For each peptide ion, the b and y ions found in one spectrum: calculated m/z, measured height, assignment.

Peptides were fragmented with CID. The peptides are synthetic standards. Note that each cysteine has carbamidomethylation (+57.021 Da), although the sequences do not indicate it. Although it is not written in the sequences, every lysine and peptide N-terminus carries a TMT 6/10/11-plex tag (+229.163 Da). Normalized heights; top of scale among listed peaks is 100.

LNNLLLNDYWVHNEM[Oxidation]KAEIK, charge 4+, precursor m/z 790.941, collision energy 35
ion at 836.976, 100 <y10++>
ion at 718.913, 94 <y8++>
ion at 1139.662, 88 <b8>
ion at 684.424, 76 <b4>
ion at 797.508, 76 <b5>
ion at 674.701, 71 <y12+++>
ion at 930.016, 65 <y11++>
ion at 525.297, 53 <y9+++>
ion at 571.340, 47 <b3>
ion at 891.468, 47 <b18+++>
ion at 1302.725, 47 <b9>
ion at 376.276, 41 <y1>
ion at 910.592, 41 <b6>
ion at 1126.083, 41 <y14++>
ion at 489.360, 35 <y2>
ion at 689.440, 35 <y4>
ion at 919.991, 35 <b13++>
ion at 1011.548, 35 <y12++>
ion at 343.254, 29 <b1>
ion at 558.320, 29 <y10+++>
ion at 618.402, 29 <y3>
ion at 848.454, 29 <b17+++>
ion at 864.142, 29 <y17+++>
ion at 984.512, 29 <b14++>
ion at 597.370, 24 <y6++>
ion at 661.891, 24 <y7++>
ion at 713.043, 24 <y13+++>
ion at 751.058, 24 <y14+++>
ion at 824.775, 24 <b16+++>
ion at 862.970, 24 <b12++>
ion at 1069.061, 24 <y13++>
ion at 523.852, 18 <y5++>
ion at 620.346, 18 <y11+++>
ion at 929.163, 18 <b19+++>
ion at 1024.635, 18 <b7>
ion at 1182.625, 18 <y15++>
ion at 1587.873, 18 <b11>
ion at 457.297, 12 <b2>
ion at 940.170, 12 <y19+++>
ion at 1488.805, 12 <b10>
ion at 826.447, 6 <y16+++>
ion at 902.156, 6 <y18+++>
ion at 1046.697, 6 <y5>
ion at 1058.030, 6 <b15++>
ion at 1239.167, 6 <y16++>

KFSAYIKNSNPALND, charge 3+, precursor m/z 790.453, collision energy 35
ion at 864.027, 100 <b9++>
ion at 763.489, 50 <b7++>
ion at 820.511, 26 <b8++>
ion at 1005.093, 24 <b12++>
ion at 528.318, 19 <b5++>
ion at 584.860, 19 <b6++>
ion at 643.305, 19 <y6>
ion at 821.529, 19 <b3>
ion at 1061.635, 17 <b13++>
ion at 446.786, 7 <b4++>
ion at 774.915, 7 <y12++>
ion at 1201.637, 7 <y9>
ion at 411.268, 5 <b3++>
ion at 432.209, 5 <y4>
ion at 587.428, 5 <b1>
ion at 730.337, 5 <y7>
ion at 734.497, 5 <b2>
ion at 739.396, 5 <y11++>
ion at 921.048, 5 <b10++>
ion at 1055.629, 5 <b5>
ion at 1118.656, 5 <b14++>
ion at 529.262, 2 <y5>
ion at 601.322, 2 <y9++>
ion at 657.864, 2 <y10++>
ion at 844.380, 2 <y8>
ion at 892.566, 2 <b4>
ion at 1168.713, 2 <b6>

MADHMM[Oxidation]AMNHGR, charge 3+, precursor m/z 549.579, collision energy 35
ion at 343.164, 100 <y6++>
ion at 408.191, 61 <b5++>
ion at 684.334, 57 <b4>
ion at 481.708, 41 <b6++>
ion at 685.320, 41 <y6>
ion at 832.355, 35 <y7>
ion at 483.242, 29 <y4>
ion at 517.227, 16 <b7++>
ion at 482.202, 14 <y8++>
ion at 432.248, 12 <b2>
ion at 614.283, 12 <y5>
ion at 815.374, 10 <b5>
ion at 361.211, 8 <b1>
ion at 369.199, 8 <y3>
ion at 416.681, 8 <y7++>
ion at 582.747, 6 <b8++>
ion at 639.769, 6 <b9++>
ion at 708.298, 6 <b10++>
ion at 963.396, 6 <y8>
ion at 232.140, 4 <y2>
ion at 736.809, 4 <b11++>
ion at 175.119, 2 <y1>
ion at 608.244, 2 <y10++>

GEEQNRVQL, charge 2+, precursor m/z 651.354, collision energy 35
ion at 585.807, 100 <b8++>
ion at 472.243, 94 <b6++>
ion at 545.277, 65 <b3>
ion at 629.373, 65 <y5>
ion at 416.234, 47 <b2>
ion at 757.432, 47 <y6>
ion at 673.335, 41 <b4>
ion at 886.474, 41 <y7>
ion at 521.778, 35 <b7++>
ion at 787.378, 18 <b5>
ion at 287.192, 12 <b1>
ion at 515.330, 12 <y4>
ion at 1015.517, 12 <y8>
ion at 1042.548, 6 <b7>

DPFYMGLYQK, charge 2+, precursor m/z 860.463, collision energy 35
ion at 1375.728, 100 <y9>
ion at 345.197, 63 <b1>
ion at 837.503, 48 <y5>
ion at 752.382, 28 <b4>
ion at 968.544, 27 <y6>
ion at 667.398, 25 <y3>
ion at 1131.607, 21 <y7>
ion at 1053.528, 19 <b7>
ion at 883.422, 18 <b5>
ion at 376.276, 17 <y1>
ion at 1216.591, 17 <b8>
ion at 504.334, 16 <y2>
ion at 589.318, 12 <b3>
ion at 940.444, 10 <b6>
ion at 1344.650, 10 <b9>
ion at 780.482, 9 <y4>
ion at 688.368, 6 <y9++>
ion at 1278.675, 4 <y8>
ion at 442.250, 2 <b2>

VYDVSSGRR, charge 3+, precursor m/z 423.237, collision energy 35
ion at 331.220, 100 <y2>
ion at 607.329, 49 <b3>
ion at 547.296, 8 <b8++>
ion at 175.119, 7 <y1>
ion at 388.242, 7 <y3>
ion at 281.656, 5 <y5++>
ion at 475.274, 4 <y4>
ion at 492.302, 4 <b2>
ion at 562.306, 4 <y5>
ion at 388.704, 3 <y7++>
ion at 470.236, 3 <y8++>
ion at 706.397, 3 <b4>
ion at 329.239, 2 <b1>
ion at 238.140, 1 <y4++>

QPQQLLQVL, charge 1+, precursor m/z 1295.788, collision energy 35
ion at 938.567, 100 <y8>
ion at 1065.625, 46 <b7>
ion at 1164.694, 42 <b8>
ion at 824.483, 37 <b5>
ion at 937.567, 37 <b6>
ion at 711.399, 25 <b4>
ion at 583.340, 10 <b3>